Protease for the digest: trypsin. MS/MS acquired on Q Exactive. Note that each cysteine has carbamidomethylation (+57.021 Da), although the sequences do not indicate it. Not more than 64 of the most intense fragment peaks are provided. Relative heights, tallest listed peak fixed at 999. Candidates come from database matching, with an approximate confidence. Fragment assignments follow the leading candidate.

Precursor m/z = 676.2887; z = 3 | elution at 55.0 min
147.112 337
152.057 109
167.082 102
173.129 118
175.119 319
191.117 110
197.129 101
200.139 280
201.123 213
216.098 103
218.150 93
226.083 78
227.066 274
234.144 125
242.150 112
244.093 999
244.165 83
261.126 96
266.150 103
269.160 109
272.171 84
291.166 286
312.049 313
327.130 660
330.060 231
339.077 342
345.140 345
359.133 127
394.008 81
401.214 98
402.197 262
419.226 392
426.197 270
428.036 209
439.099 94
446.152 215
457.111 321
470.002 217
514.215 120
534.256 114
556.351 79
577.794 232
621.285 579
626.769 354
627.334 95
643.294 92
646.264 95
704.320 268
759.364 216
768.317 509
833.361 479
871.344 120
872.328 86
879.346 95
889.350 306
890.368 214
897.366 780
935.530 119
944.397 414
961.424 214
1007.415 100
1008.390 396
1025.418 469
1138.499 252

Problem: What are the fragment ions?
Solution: {"147.11": "y1 +K", "234.14": "y2 +S", "291.17": "y3 +G", "419.23": "y4 +Q", "534.26": "y5 +D", "621.29": "y6 +S", "768.32": "y7 +M[+15.9949]", "897.37": "y8 +E", "1025.42": "y9 +Q", "1138.50": "y10 +L", "244.09": "b2 +DQ", "345.14": "b3 +T", "646.26": "b6 +VSD", "889.35": "b8 +NE", "401.21": "y4-H2O", "402.20": "y4-NH3", "704.32": "y7-CH4SO", "833.36": "y8-CH4SO", "879.35": "y8-H2O", "961.42": "y9-CH4SO", "1007.42": "y9-H2O", "1008.39": "y9-NH3", "226.08": "b2-H2O", "227.07": "b2-NH3", "327.13": "b3-H2O", "426.20": "b4-H2O", "514.22": "b5-NH3", "871.34": "b8-H2O", "872.33": "b8-NH3", "216.10": "a2", "173.13": "TV-CO internal", "201.12": "TV internal", "242.15": "LQ internal", "446.15": "SDNE internal"}

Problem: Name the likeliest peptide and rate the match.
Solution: DQTVSDNELQEM[+15.9949]SDQGSK [very strong, 99%]

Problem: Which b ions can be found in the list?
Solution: b2, b3, b6 and b8.

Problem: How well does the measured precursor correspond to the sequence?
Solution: +0.5 ppm, based on a calculated m/z of 676.2884.

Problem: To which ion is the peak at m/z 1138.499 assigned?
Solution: The peak at m/z 1138.499 is assigned to y10, which represents the last 10 residues (LQEMSDQGSK), charge 1+.

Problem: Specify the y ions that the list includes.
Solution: y1, y2, y3, y4, y5, y6, y7, y8, y9 and y10.